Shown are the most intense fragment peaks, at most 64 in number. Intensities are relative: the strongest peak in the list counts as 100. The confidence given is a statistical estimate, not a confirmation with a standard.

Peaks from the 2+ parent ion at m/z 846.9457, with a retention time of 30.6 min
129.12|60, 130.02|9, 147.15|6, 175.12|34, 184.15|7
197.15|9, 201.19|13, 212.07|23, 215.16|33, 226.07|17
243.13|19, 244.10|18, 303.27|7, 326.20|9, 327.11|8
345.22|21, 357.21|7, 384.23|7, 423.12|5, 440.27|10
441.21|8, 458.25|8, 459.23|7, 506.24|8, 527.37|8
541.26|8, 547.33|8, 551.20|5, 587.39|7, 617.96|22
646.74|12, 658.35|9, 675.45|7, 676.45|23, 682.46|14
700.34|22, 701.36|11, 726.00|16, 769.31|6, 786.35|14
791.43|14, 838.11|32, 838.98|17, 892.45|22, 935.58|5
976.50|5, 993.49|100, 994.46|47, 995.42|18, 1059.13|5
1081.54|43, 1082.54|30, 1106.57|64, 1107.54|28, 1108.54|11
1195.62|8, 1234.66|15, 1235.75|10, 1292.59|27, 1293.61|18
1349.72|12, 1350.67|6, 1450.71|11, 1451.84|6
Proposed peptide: EITDKITTDEMIKR
Match probability: 99%
Also possible: none close
Modified residues: none
Backbone bonds with an ion: 11 of 13
From protein: Sister chromatid cohesion protein PDS5 homolog A (PDS5A, Q29RF7)
Species: Homo sapiens
Observed mass: 1691.877 Da
Order not fixed by the main ion series: E1-I2, M11-I12
Fragment ions: 993.49 is y8, 1106.57 is y9, 994.46 is y8 iso1, 175.12 is y1, 215.16 is a2, 838.11 is p-H2O 2+, 1107.54 is y9 iso1, 676.45 is y5, 892.45 is y7, 700.34 is b6, 617.96 is y10 2+, 243.13 is b2, 226.07 is b2-NH3, 726.00 is y12 2+, 1234.66 is y10, 682.46 is b6-H2O, 791.43 is y6, 1349.72 is y11, 701.36 is b6 iso1, 1450.71 is y12, 1235.75 is y10 iso1, 658.35 is y5-H2O, 326.20 is b3-H2O, 547.33 is y4, 459.23 is b4, 675.45 is y11 2+, 303.27 is y2, 587.39 is b5, 1350.67 is y11 iso1, 1451.84 is y12 iso1, 976.50 is y8-NH3

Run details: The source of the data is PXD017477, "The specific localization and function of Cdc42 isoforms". In terms of species, the sample is from Homo sapiens. GFP-Trap pull-down from transfected HEK cell lysates, on-bead trypsin/LysC digestion, C18 StageTip desalting; nanoLC C18 50 cm, 100 min gradient, Orbitrap Fusion with HCD and ion-trap MS/MS; Sequest HT/Proteome Discoverer search results (.msf). Sample conditions: strain: HEK; material: cell lysate; extract: GFP-Trap immunoprecipitation, on-bead trypsin/LysC digest; time: 2 days after transfection. Digested with trypsin. Instrument: Orbitrap Fusion, HCD. Fragments were measured at unit resolution, so match them within 0.5 m/z.